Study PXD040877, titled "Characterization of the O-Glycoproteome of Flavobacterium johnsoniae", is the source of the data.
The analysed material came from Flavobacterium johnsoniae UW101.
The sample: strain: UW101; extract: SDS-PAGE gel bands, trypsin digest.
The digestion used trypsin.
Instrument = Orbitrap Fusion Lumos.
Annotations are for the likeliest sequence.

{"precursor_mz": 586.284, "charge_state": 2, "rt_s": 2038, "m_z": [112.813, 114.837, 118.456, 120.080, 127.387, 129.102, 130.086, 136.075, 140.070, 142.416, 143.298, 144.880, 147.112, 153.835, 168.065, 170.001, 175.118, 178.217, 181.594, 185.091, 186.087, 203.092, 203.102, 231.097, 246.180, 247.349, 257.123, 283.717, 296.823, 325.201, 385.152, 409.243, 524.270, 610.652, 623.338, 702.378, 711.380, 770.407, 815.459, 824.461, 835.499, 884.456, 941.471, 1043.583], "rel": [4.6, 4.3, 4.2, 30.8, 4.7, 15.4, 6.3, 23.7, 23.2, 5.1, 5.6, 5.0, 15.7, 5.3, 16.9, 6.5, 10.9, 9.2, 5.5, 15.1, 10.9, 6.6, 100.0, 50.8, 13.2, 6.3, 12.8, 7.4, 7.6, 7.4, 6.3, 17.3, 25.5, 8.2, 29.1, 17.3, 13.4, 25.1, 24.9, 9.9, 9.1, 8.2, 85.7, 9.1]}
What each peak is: y1 +K = 147.112; y2 +V = 246.180; y3 +Y = 409.243; y4 +D = 524.270; y5 +V = 623.338; y6 +F = 770.407; y7 +N = 884.456; y8 +G = 941.471; b2 +TE = 231.097; y1-18 = 129.102; y1-17 = 130.086; a2 = 203.102; imm. F = 120.080; imm. Y = 136.075
Match: TEGNFVDYVK [99%]
Theoretical neutral mass: 1170.5557 Da | Explained intensity: 61% | Bond coverage: 8 of 9 | Measured neutral mass: 1170.553 Da | Residues whose order the peaks leave open: T1-E2